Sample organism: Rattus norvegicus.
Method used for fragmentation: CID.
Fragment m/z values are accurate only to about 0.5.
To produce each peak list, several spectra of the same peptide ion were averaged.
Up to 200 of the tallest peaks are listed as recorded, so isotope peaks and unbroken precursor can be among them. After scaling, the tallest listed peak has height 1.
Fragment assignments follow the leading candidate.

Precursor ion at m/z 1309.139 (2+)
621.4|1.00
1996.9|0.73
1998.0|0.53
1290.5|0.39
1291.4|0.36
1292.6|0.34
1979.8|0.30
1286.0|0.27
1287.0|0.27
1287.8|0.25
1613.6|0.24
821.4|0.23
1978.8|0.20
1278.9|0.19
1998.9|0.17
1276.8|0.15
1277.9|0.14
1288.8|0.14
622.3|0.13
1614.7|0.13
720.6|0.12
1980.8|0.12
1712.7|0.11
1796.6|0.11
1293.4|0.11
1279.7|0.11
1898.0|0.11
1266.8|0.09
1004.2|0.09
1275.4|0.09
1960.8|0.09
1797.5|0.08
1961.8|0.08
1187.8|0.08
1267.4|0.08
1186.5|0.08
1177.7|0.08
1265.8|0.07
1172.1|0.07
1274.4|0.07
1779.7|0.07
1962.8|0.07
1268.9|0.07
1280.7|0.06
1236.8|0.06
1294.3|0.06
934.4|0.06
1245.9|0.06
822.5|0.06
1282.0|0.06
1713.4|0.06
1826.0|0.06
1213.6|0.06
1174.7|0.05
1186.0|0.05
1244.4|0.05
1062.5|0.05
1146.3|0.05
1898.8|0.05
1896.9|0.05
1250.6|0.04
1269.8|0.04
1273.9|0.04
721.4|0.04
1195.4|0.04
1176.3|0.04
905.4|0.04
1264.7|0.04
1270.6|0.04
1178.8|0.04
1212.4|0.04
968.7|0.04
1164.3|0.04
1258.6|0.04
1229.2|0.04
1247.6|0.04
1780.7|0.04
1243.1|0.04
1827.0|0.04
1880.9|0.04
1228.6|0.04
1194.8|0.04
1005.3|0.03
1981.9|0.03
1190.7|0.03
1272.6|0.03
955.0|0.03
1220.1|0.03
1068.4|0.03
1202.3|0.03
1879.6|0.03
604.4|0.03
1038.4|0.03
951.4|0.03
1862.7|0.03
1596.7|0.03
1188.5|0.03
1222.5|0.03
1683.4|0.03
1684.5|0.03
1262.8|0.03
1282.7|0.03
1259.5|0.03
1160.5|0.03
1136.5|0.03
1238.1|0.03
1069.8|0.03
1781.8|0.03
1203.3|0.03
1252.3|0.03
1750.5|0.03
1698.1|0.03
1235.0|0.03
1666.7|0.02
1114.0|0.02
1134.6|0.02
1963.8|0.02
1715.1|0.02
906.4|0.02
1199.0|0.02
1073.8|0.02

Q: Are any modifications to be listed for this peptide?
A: Yes, this peptide carries carbamidomethylation on C11.

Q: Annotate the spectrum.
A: 621.4 is y5, 821.4 is y7, 934.4 is y8, 1062.5 is y9, 1290.5 is y11, 1613.6 is y13, 1712.7 is y14, 1896.9 is y16, 905.4 is b9, 1004.2 is b10, 1796.6 is b16, 1898.0 is b17, 1996.9 is b18, 1272.6 is y11-H2O, 1596.7 is y13-NH3, 1666.7 is b15-NH3, 1779.7 is b16-NH3, 1880.9 is b17-NH3, 1978.8 is b18-H2O, 1979.8 is b18-NH3 or y17-H2O, 622.3 is y5 13C, 822.5 is y7 13C, 906.4 is b9 13C, 1005.3 is b10 13C, 1291.4 is y11 13C, 1614.7 is y13 13C, 1780.7 is b16-NH3 13C, 1797.5 is b16 13C, 1898.8 is b17 13C

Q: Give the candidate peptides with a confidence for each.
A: FVQGSTTALVC[+57.0215]YNNQITVPYADR
Assignment confidence: 0.99

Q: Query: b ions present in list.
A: b9, b10, b16, b17 and b18.

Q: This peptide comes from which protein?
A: Junctional adhesion molecule A (F11r, Q9JHY1), residues 63 to 85.

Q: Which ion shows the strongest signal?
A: Ion y5 is the peak at m/z 621.4: the last 5 residues (PYADR), charge 1+.

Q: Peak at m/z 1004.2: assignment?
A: m/z 1004.2 is due to b10, that is, the first 10 residues (FVQGSTTALV), charge 1+.